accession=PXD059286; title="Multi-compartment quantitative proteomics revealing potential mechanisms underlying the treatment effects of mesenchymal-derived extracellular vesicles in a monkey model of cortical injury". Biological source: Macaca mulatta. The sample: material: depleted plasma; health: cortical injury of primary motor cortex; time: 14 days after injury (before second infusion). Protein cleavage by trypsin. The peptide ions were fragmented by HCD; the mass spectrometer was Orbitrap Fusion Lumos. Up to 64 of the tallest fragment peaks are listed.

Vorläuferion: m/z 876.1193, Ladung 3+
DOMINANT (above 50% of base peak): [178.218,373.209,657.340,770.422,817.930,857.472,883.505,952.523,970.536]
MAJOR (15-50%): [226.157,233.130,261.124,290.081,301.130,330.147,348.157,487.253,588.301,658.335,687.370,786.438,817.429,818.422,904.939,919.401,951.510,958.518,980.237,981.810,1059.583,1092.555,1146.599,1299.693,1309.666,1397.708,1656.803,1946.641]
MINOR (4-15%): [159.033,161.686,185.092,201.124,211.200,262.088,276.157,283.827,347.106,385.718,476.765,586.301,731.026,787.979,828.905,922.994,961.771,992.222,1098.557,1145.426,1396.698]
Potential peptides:
  HYTIAALLSPYSYSTTAVVTNPKE: near certain
Modified residues: none; Molecular formula: C120H184N28O38; Calculated monoisotopic mass: 2625.3326 Da; Precursor error: +1.3 ppm; Share of listed intensity explained: 67%; Bond coverage: 18 of 23; Neutral mass: 2625.336 Da; Order not fixed by the main ion series: H1-Y2, T3-A5, P10-Y11, K23-E24
Peak identities: SP internal (185.092), LS internal (201.124), PK internal (226.157), PY-CO internal (233.130), PY internal (261.124), y2 (276.157), b2 (301.130), SPY-H2O internal (330.147), SPY internal (348.157), y3 (373.209), b7++ (385.718), b9-H2O++ (476.765), y4 (487.253), b5 (586.301), y5 (588.301), b6 (657.340), y6 (687.370), b7 (770.422), y7 (786.438), y15++ (828.905), y8 (857.472), b8 (883.505), b9-H2O (952.523), y9 (958.518), b9 (970.536), y10 (1059.583), y11 (1146.599), b12-H2O (1299.693), y12 (1309.666), y13 (1396.698), y13 M+1 (1397.708), y15 (1656.803)